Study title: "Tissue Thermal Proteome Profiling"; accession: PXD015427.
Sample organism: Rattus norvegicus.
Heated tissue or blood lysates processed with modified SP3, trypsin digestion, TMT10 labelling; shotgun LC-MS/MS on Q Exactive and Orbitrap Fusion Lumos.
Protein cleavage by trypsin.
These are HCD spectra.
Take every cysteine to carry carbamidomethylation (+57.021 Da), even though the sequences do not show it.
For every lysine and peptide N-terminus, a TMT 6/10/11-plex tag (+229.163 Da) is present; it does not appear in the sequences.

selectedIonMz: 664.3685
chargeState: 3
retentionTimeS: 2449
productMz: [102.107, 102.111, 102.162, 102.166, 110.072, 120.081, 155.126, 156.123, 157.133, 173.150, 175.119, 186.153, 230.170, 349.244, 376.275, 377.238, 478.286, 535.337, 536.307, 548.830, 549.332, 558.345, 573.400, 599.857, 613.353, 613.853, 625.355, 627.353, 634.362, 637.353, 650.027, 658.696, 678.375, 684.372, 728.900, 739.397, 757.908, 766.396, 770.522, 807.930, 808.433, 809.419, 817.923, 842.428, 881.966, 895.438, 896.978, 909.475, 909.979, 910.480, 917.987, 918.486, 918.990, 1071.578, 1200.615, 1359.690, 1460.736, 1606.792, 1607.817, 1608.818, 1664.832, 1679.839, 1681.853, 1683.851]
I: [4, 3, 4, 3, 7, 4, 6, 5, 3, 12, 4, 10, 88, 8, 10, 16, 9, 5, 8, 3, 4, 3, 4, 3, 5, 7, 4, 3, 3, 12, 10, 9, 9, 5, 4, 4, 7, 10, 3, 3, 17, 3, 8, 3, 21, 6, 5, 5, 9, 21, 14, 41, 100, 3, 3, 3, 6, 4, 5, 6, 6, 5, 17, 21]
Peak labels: 376.275 y1; 536.307 y2; 637.353 y3; 766.396 y4; 895.438 y5; 807.930 y9^2; 377.238 b1; 478.286 b2; 625.355 b3; 739.397 b4; 548.830 b5^2; 613.353 b6^2; 349.244 a1; 658.696 precursor-17^3; 120.081 immonium F; 230.170 cleaved tag; 549.332 b5^2 13C; 613.853 b6^2 13C
Candidate peptides:
- FTFNKEETCK (near certain)
Mods: only the fixed ones
Formula: C81[13C]12H146N17[15N]3O25S
Calculated mass: 1990.0802 Da
Mass error: +1.7 ppm
Cleavages seen: 9 of 9
Protein: Transmembrane 9 superfamily member 2 (Tm9sf2, Q66HG5)
Location: 112-121
Species: Rattus norvegicus
Neutral mass: 1990.084 Da
Residues whose order the peaks leave open: none